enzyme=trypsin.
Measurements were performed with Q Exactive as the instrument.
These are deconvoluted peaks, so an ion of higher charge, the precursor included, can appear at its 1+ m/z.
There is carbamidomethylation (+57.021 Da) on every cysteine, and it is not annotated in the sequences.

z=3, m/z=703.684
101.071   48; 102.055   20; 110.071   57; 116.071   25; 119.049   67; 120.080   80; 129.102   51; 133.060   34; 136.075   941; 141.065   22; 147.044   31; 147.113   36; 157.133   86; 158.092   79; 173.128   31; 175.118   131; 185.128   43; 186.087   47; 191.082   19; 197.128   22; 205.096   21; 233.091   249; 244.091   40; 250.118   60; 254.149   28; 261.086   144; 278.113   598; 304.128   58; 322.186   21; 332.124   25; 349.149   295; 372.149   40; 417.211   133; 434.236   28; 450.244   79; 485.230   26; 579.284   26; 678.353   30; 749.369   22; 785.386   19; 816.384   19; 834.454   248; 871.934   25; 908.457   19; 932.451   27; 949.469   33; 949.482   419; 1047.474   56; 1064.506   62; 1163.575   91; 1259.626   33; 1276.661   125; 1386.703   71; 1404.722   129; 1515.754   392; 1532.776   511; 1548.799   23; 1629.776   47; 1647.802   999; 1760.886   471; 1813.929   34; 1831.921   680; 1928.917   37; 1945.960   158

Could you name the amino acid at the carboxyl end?
Arginine, symbol R.

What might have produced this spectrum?
YNAIDQQLVDDRVEQFR, probability 0.99

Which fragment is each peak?
Imm-Q = 101.07 | Imm-E = 102.06 | Imm-F = 120.08 | Imm-Y = 136.08 | internal-AI-CO = 157.13 | y1-NH3 = 158.09 | y1 = 175.12 | internal-AI = 185.13 | internal-NA = 186.09 | internal-DQ = 244.09 | a2 = 250.12 | b2-NH3 = 261.09 | b2 = 278.11 | y2 = 322.19 | b3-NH3 = 332.12 | b3 = 349.15 | internal-DQQ = 372.15 | y3 = 450.24 | internal-IDQQ = 485.23 | y4 = 579.28 | y5 = 678.35 | y6 = 834.45 | y14-H2O 2+ = 871.93 | y7-NH3 = 932.45 | y7 = 949.48 | y8-NH3 = 1047.47 | y8 = 1064.51 | y9 = 1163.58 | y10-NH3 = 1259.63 | y10 = 1276.66 | y11-H2O = 1386.70 | y11 = 1404.72 | y12-NH3 = 1515.75 | y12 = 1532.78 | y13 = 1647.80 | y14 = 1760.89 | y15 = 1831.92 | y16 = 1945.96

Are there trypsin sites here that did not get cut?
Yes, 1: after R12.

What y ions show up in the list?
y1, y2, y3, y4, y5, y6, y7, y8, y9, y10, y11, y12, y13, y14, y15 and y16.

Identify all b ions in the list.
b2 and b3.